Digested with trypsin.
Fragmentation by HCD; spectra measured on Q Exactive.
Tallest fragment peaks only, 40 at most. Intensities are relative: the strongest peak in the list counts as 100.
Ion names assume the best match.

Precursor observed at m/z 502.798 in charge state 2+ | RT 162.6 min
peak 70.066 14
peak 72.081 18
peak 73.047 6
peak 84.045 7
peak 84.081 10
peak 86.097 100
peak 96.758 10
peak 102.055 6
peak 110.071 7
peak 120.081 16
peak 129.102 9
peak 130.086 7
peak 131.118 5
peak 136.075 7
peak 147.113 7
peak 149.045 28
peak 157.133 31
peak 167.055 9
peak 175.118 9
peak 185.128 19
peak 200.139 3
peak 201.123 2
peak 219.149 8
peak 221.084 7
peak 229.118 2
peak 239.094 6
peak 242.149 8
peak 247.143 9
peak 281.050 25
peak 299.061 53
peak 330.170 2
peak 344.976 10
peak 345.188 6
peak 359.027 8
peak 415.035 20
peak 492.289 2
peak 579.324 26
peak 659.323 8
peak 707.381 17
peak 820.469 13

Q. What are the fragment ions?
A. 72.081 [imm(V)], 84.045 [imm(Q-NH3)], 86.097 [imm(L/I)], 120.081 [imm(F)], 157.133 [a2], 175.118 [y1], 185.128 [b2], 219.149 [int. VF-CO], 242.149 [int. IQ], 247.143 [int. VF], 345.188 [y6-H2O^2+], 492.289 [y4], 579.324 [y5], 707.381 [y6], 820.469 [y7]

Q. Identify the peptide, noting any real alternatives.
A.
* AIIQSAVFR (near certain)